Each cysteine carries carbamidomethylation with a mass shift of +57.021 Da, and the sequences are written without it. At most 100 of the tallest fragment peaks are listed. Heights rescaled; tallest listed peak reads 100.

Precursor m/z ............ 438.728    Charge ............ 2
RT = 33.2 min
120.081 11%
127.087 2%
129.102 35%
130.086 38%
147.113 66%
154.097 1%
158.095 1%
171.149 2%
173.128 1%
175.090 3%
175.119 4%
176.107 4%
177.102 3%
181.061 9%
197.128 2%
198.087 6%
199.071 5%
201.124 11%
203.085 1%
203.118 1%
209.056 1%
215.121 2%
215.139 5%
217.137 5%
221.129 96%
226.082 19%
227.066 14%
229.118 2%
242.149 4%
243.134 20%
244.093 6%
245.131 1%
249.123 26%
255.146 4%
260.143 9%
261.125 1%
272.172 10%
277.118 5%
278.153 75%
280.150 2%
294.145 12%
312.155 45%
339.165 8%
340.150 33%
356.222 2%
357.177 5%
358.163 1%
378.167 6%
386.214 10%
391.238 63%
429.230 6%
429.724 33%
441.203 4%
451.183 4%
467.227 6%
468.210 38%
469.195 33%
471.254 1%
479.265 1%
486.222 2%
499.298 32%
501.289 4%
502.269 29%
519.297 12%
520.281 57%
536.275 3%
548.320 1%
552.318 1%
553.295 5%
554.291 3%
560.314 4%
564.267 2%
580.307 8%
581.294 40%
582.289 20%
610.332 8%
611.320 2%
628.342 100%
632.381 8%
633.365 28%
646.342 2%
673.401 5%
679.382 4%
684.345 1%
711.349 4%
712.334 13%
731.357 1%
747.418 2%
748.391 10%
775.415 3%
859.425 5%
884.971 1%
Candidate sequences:
1. QDIQ[Deamidated]IMK 0.99
Formula: C37H65N9O13S
Calculated mass: 875.4423 Da
Backbone bonds with an ion: 6 of 6
Protein's organism: Homo sapiens
Observed mass: 875.441 Da
Peak identities: 129.102 = y1-H2O; 130.086 = y1-NH3; 147.113 = y1; 201.124 = DI-CO internal; 215.139 = IQ[Deamidated]-CO internal; 217.137 = IM-CO internal; 226.082 = b2-H2O; 227.066 = b2-NH3; 229.118 = DI internal; 243.134 = IQ[Deamidated] internal; 244.093 = b2; 245.131 = IM internal; 260.143 = y2-H2O; 261.125 = y2-NH3; 278.153 = y2; 339.165 = b3-H2O; 340.150 = b3-NH3; 357.177 = b3; 358.163 = DIQ[Deamidated] internal; 391.238 = y3; 429.724 = parent-H2O++; 468.210 = b4-H2O; 469.195 = b4-NH3; 486.222 = b4; 502.269 = y4-H2O; 520.281 = y4; 581.294 = b5-H2O; 633.365 = y5; 712.334 = b6-H2O; 748.391 = y6

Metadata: This one is from Homo sapiens. The proteins underwent trypsin digestion. Peptide fragmentation: HCD.